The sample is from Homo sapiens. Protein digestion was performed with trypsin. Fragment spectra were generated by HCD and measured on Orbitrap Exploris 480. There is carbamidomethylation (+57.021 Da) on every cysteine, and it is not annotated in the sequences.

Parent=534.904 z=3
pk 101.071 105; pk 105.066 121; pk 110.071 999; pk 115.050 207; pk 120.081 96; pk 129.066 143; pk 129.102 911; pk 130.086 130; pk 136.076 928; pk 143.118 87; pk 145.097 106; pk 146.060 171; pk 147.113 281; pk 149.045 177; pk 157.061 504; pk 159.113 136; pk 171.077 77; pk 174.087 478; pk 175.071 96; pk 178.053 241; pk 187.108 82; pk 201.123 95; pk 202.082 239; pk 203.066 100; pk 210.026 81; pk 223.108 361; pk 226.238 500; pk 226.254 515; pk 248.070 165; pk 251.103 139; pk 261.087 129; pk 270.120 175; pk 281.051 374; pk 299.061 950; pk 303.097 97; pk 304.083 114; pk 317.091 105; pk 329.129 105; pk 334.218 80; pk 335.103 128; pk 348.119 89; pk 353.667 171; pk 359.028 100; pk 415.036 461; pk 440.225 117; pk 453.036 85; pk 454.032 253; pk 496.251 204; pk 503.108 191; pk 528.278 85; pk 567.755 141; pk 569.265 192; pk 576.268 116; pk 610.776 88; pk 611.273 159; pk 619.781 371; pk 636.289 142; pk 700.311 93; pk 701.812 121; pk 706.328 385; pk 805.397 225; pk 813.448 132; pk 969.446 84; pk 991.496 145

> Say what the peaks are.
m/z 270.120: y2
m/z 440.225: y4
m/z 569.265: y5
m/z 706.328: y6
m/z 353.667: y6++
m/z 805.397: y7
m/z 991.496: y9
m/z 496.251: y9++
m/z 576.268: y10++
m/z 619.781: y11++
m/z 202.082: b2
m/z 115.050: y1-H2O
m/z 567.755: y10-NH3++
m/z 610.776: y11-H2O++
m/z 611.273: y11-NH3++
m/z 348.119: b3-NH3
m/z 174.087: a2
m/z 317.091: internal SCS-H2O
m/z 335.103: internal SCS
m/z 110.071: imm H
m/z 136.076: imm Y

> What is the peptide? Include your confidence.
NSYSCSVVHEGLHN - very high, 99%

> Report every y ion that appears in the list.
y2, y4, y5, y6, y7, y9, y10 and y11.